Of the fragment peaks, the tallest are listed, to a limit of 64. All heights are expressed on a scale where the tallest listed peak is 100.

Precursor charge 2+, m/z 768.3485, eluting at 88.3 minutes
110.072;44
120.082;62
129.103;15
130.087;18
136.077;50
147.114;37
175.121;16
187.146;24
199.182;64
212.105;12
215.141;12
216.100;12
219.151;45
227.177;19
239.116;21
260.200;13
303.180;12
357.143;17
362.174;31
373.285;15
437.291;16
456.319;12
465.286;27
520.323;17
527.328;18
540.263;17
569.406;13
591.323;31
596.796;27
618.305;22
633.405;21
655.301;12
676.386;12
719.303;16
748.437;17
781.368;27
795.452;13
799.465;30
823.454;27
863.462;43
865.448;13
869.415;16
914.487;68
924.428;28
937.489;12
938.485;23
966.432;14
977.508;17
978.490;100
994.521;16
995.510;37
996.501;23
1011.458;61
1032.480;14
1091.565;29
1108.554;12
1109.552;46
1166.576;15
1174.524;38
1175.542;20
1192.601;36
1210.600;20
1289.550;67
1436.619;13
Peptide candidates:
- VFDYSE(+14.02)YWEGAR: 90%
Modified residues: methylation on E6; Chemical formula: C72H94N16O22; Calculated mass: 1534.6729 Da; Precursor mass error: +6.2 ppm; Matched intensity: 28%; Bond coverage: 9 of 11; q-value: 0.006; From protein: Pyruvate carboxylase, mitochondrial (PC, P11498); Location: 831-842; Organism: Homo sapiens; Order not fixed by the main ion series: W8-E9, G10-A11
Peak identities: immonium F at 120.082; immonium Y at 136.077; y1 at 175.121; a2 at 219.151; y3 at 303.180; b3 at 362.174; y5 at 618.305; y6 at 781.368; y7 at 924.428; y8 at 1011.458; y9 at 1174.524; y10 at 1289.550; y11 at 1436.619

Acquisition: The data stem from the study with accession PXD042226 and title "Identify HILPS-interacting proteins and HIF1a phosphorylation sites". Organism of origin: Homo sapiens. Sample details: material: RNA pull-down eluate; treatment: bait: biotinylated antisense HILPS RNA (control). The sample was digested using trypsin. Instrument used: Q Exactive. Fragmentation used: HCD.